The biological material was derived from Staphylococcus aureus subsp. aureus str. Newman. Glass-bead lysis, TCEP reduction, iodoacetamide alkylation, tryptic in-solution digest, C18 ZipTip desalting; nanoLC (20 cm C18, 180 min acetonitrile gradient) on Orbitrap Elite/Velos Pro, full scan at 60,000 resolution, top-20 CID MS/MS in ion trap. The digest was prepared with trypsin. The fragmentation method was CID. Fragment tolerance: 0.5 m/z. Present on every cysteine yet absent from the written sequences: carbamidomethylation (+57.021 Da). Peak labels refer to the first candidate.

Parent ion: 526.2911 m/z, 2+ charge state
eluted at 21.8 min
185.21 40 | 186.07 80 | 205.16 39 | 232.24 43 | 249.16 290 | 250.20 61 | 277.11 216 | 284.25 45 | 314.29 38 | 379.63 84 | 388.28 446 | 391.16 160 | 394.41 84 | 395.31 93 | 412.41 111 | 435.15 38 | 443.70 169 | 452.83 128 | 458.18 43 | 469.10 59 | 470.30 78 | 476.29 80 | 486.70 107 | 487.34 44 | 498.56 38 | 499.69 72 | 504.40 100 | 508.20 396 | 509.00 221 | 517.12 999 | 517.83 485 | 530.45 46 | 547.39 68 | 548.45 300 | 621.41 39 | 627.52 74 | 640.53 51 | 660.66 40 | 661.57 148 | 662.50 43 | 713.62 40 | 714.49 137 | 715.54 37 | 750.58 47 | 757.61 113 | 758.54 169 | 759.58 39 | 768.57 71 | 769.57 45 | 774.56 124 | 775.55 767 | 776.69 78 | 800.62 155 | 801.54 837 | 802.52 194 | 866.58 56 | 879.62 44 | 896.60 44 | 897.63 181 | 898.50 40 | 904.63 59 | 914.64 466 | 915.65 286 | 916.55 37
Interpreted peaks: 249.16 (a2), 277.11 (b2), 284.25 (y2), 388.28 (y6++), 391.16 (b3), 394.41 (y3-H2O), 395.31 (y3-NH3), 412.41 (y3), 452.83 (y7++), 487.34 (b4-NH3), 504.40 (b4), 517.12 (prec-H2O++), 530.45 (y4-H2O), 548.45 (y4), 640.53 (b5), 661.57 (y5), 662.50 (y5 M+1), 750.58 (b6-H2O), 757.61 (y6-H2O), 758.54 (y6-NH3), 759.58 (y6-NH3 M+1), 768.57 (b6), 769.57 (b6 M+1), 775.55 (y6), 776.69 (y6 M+1), 879.62 (b7-H2O), 897.63 (b7), 898.50 (b7 M+1), 904.63 (y7)
Candidate sequences:
#1 FENLK(+8)QEK(+8) | near certain
Elemental formula: C34[13C]12H74N8[15N]4O15 | Bond coverage: 7 of 7 | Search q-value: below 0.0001 | Protein's organism: Staphylococcus aureus | Residues whose order the peaks leave open: none